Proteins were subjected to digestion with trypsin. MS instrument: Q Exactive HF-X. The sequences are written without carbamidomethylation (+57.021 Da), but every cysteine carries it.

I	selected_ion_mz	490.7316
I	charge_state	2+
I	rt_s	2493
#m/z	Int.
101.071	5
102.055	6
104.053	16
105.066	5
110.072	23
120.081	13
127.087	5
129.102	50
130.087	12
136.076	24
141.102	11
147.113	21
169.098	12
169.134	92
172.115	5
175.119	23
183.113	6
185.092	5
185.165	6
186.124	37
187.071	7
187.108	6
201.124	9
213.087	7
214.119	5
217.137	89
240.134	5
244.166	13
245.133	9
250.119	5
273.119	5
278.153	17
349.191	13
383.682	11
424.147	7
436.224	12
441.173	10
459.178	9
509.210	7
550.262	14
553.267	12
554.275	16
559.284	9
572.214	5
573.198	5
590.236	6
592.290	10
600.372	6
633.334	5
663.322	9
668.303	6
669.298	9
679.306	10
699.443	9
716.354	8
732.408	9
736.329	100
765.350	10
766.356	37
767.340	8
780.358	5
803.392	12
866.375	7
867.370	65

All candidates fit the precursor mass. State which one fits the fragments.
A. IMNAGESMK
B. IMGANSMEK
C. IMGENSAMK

Answer: C, IMGENSAMK.

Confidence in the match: firm
Assigned peaks:
147.113  y1 +K
278.153  y2 +M
349.191  y3 +A
436.224  y4 +S
550.262  y5 +N
679.306  y6 +E
736.329  y7 +G
867.370  y8 +M
245.133  b2 +IM
129.102  y1-H2O
130.087  y1-NH3
217.137  a2
273.119  internal NSA
102.055  immonium E
104.053  immonium M